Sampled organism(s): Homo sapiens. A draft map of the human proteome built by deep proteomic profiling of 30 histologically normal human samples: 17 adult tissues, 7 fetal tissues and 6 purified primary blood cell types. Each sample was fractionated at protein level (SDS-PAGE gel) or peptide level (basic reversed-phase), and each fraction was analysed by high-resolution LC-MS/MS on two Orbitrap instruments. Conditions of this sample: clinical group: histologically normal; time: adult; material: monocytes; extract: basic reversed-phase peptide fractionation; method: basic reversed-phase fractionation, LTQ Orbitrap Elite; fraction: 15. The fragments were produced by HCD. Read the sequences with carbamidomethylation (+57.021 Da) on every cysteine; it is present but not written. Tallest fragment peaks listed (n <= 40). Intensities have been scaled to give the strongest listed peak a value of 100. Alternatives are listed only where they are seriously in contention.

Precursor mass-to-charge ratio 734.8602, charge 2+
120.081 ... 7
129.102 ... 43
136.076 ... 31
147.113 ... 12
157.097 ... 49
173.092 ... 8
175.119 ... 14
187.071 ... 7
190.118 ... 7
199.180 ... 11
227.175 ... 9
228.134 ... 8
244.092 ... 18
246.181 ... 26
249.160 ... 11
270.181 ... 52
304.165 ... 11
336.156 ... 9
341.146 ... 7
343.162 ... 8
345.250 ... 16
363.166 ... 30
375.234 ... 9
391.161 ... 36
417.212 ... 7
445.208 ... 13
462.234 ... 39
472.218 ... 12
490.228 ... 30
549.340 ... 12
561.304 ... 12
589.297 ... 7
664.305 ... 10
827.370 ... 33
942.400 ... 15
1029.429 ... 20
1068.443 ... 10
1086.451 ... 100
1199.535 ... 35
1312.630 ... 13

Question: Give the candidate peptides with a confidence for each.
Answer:
* [Carbamyl]-ILLGSDYCESIR (0.99)

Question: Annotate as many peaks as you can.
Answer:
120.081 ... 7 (unassigned)
129.102 ... 43 (a1+)
136.076 ... 31 (imm Y)
147.113 ... 12 (unassigned)
157.097 ... 49 (b1+)
173.092 ... 8 (unassigned)
175.119 ... 14 (y1+)
187.071 ... 7 (unassigned)
190.118 ... 7 (unassigned)
199.180 ... 11 (LL-CO internal)
227.175 ... 9 (LL internal)
228.134 ... 8 (unassigned)
244.092 ... 18 (unassigned)
246.181 ... 26 (unassigned)
249.160 ... 11 (unassigned)
270.181 ... 52 (b2+)
304.165 ... 11 (unassigned)
336.156 ... 9 (unassigned)
341.146 ... 7 (unassigned)
343.162 ... 8 (unassigned)
345.250 ... 16 (unassigned)
363.166 ... 30 (unassigned)
375.234 ... 9 (y3+)
391.161 ... 36 (unassigned)
417.212 ... 7 (unassigned)
445.208 ... 13 (unassigned)
462.234 ... 39 (unassigned)
472.218 ... 12 (unassigned)
490.228 ... 30 (unassigned)
549.340 ... 12 (unassigned)
561.304 ... 12 (unassigned)
589.297 ... 7 (unassigned)
664.305 ... 10 (y5+)
827.370 ... 33 (y6+)
942.400 ... 15 (y7+)
1029.429 ... 20 (y8+)
1068.443 ... 10 (y9-H2O+)
1086.451 ... 100 (y9+)
1199.535 ... 35 (y10+)
1312.630 ... 13 (y11+)

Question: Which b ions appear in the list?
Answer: b1 and b2.